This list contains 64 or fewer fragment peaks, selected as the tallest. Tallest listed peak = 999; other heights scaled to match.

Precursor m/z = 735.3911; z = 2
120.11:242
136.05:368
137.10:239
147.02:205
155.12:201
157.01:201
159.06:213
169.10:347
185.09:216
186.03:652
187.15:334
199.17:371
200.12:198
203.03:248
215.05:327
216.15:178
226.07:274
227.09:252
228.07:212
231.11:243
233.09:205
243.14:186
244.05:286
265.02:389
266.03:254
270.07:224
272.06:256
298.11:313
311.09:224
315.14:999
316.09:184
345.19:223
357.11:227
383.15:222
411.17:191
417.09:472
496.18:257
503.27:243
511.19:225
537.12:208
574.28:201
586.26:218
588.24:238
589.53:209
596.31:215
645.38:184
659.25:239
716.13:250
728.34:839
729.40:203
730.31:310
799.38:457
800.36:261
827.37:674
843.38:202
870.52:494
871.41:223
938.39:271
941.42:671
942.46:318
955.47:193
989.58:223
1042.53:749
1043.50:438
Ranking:
1. ANELTAAAPYELAK[+8.0142] | 99%
Chemical formula: C59[13C]6H104N14[15N]2O22 | Share of listed intensity explained: 42% | From protein: Chitin synthase regulator SKT5 (SKT5, P34226) | Protein positions: 381-394 | Measured neutral mass: 1468.768 Da
Fragment annotation: 155.12 y1+; 226.07 y2+; 728.34 y6+; 799.38 y7+; 870.52 y8+; 941.42 y9+; 1042.53 y10+; 186.03 b2+; 315.14 b3+; 169.10 b2-NH3+; 298.11 b3-NH3+; 411.17 b4-NH3+; 511.19 b5-H2O+; 136.05 immonium Y; 729.40 y6+ isotope; 800.36 y7+ isotope; 871.41 y8+ isotope; 942.46 y9+ isotope; 1043.50 y10+ isotope

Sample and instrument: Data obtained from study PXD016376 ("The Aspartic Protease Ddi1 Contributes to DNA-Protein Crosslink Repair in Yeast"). Taxon: Saccharomyces cerevisiae. The study asks whether the conserved aspartic protease Ddi1 helps repair DNA-protein crosslinks in budding yeast. Chromatin from yeast lacking WSS1 and DDI1, complemented with either wild-type DDI1 or the protease-dead ddi1-D220A and treated with hydroxyurea, was compared by SILAC proteomics. Experimental condition: material: chromatin fraction. Cleavage enzyme: trypsin. The instrument in this experiment was Orbitrap Fusion; ions were fragmented by HCD. Fragments were measured at unit resolution, so match them within 0.5 m/z.